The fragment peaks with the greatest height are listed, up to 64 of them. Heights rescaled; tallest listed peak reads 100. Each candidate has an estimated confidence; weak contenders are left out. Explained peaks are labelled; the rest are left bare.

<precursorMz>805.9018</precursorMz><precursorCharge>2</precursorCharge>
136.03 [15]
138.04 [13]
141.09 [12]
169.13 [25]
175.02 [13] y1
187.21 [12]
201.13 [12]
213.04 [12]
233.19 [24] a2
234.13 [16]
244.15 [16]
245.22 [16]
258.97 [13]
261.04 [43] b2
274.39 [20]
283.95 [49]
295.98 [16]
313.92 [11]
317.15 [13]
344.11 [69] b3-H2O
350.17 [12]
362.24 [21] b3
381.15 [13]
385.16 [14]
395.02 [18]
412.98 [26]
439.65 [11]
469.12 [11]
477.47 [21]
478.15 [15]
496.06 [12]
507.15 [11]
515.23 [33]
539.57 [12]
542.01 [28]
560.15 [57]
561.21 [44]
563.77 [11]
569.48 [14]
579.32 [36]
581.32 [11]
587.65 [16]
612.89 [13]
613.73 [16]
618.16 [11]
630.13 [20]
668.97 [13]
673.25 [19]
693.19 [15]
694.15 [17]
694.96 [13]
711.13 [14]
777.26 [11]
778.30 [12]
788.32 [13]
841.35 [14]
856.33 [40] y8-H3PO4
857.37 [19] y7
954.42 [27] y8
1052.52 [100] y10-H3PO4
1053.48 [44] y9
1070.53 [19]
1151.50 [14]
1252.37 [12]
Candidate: FLTVPVPES[Phospho]PAFAR
Posterior probability: 99%
Mods: phosphorylation on S9
Backbone bonds with an ion: 6 of 13
Species: Mus musculus
Residues the ladder does not order: F1-L2, V4-P5, E8-A13

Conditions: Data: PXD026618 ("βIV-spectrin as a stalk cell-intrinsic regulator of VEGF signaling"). Sample organism: Mus musculus. The study asks how the cytoskeletal protein betaIV-spectrin regulates sprouting angiogenesis and VEGF receptor 2 signaling. Proteomes and phosphoproteomes of control and betaIV-spectrin knockdown (shRNA) mouse embryonic endothelial cells were compared by label-free LC-MS/MS. Recorded for this sample: material: endothelial cells; extract: phosphopeptide enrichment, Fe-NTA. MS used: Orbitrap Fusion Lumos. Fragment masses are of low resolution, good to about 0.5 m/z.